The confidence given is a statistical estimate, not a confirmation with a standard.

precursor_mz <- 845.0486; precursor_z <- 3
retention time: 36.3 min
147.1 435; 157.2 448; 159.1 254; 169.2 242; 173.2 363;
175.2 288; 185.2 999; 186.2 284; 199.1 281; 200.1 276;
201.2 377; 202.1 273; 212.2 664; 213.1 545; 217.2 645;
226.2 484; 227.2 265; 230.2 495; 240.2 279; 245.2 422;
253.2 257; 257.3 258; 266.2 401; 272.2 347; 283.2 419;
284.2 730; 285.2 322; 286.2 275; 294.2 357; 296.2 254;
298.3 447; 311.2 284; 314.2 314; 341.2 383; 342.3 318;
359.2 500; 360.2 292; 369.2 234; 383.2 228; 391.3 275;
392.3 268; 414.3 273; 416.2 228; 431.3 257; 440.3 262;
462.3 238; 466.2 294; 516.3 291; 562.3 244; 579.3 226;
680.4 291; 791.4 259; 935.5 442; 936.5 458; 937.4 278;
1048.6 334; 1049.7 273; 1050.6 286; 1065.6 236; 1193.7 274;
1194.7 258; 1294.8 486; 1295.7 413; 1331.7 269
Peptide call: VGDPFNSETQQGPQIDEEMFHK
Probability correct: 90%
Modifications: none; Chemical formula: C109H161N29O39S; Calculated mass: 2532.1227 Da; Cleavages seen: 10 of 21; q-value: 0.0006; Protein: Retinal dehydrogenase 1 (LOC408559, A0A7M7TEV4); Observed mass: 2532.124 Da
Ions assigned: y1 at 147.1 | y2 at 284.2 | y3 at 431.3 | y4 at 562.3 | y7 at 935.5 | y8 at 1048.6 | b2 at 157.2 | b3 at 272.2 | b4 at 369.2 | b5 at 516.3 | y2-H2O at 266.2 | y3-NH3 at 414.3 | y8 13C at 1049.7

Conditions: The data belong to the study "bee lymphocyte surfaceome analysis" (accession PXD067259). Species: Apis mellifera. Recorded for this sample: material: hemocytes; extract: cell-surface tryptic shaving peptides. Proteins were digested with trypsin. Instrument: Orbitrap Exploris 240; fragmentation: HCD. Fragment tolerance: 0.5 m/z.